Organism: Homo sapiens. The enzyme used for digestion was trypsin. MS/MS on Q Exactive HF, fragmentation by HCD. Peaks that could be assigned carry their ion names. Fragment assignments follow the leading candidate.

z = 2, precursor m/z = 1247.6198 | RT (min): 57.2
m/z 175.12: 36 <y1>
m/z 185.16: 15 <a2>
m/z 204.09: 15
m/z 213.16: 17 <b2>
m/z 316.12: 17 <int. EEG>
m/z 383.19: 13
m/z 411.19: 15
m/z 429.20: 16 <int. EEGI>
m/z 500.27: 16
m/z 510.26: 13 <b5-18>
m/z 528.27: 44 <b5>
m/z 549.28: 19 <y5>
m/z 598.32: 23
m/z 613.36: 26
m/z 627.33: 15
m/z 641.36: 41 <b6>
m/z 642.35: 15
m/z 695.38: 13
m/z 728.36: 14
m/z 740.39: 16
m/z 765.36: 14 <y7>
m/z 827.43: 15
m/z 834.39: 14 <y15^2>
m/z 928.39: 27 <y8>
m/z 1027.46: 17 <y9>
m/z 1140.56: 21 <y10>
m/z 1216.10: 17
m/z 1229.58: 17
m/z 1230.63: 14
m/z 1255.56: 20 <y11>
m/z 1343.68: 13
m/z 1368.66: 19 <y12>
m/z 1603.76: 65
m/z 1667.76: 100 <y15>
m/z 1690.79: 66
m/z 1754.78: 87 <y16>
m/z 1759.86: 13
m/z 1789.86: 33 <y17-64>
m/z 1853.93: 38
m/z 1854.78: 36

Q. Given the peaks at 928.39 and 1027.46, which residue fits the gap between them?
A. They sit 99.07 apart, and that matches valine (V) (residue mass 99.07).

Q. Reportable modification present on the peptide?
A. Yes. Present: dioxidation on M16 and oxidation on M22.

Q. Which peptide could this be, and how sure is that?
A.
- LVEEGIVSPSDLDLVM(diox)SEGLGM(ox)R (0.90)

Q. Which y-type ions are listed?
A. y1, y5, y7, y8, y9, y10, y11, y12, y15 and y16.

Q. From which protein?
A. Lambda-crystallin homolog (CRYL1, Q9Y2S2), residues 209 to 231.